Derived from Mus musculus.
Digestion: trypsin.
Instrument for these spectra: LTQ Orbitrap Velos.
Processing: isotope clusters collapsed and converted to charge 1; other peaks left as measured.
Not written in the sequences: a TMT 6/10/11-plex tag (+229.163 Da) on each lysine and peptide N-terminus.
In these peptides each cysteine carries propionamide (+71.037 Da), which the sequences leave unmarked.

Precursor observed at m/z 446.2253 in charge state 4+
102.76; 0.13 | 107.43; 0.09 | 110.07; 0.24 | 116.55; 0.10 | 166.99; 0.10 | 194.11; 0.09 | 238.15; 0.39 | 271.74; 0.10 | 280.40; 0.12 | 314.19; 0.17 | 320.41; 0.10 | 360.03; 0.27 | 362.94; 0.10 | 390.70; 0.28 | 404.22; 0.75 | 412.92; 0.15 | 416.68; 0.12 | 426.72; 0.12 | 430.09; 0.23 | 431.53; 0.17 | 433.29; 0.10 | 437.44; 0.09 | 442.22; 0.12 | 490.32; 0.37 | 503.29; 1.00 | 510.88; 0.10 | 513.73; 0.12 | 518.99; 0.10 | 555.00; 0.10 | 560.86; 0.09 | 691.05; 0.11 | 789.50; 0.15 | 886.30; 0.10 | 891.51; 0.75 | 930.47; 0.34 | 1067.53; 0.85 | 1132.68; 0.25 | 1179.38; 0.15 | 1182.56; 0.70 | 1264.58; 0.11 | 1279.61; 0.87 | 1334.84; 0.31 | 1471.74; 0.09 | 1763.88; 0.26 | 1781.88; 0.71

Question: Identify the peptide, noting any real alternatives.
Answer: CVPN(deam)HCEHGGK (prob. 0.90)

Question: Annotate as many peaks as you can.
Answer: 110.07: imm(H), 314.19: y4++, 404.22: b1, 426.72: b5++, 431.53: b8+++, 490.32: y3, 503.29: b2, 930.47: y6, 1067.53: y7, 1182.56: y8, 1279.61: y9

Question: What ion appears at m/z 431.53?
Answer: Ion: b8+++. m/z: 431.53. Corresponds to the first 8 residues (CVPNHCEH), charge 3+.

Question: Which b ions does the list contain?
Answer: b1, b2, b5 and b8.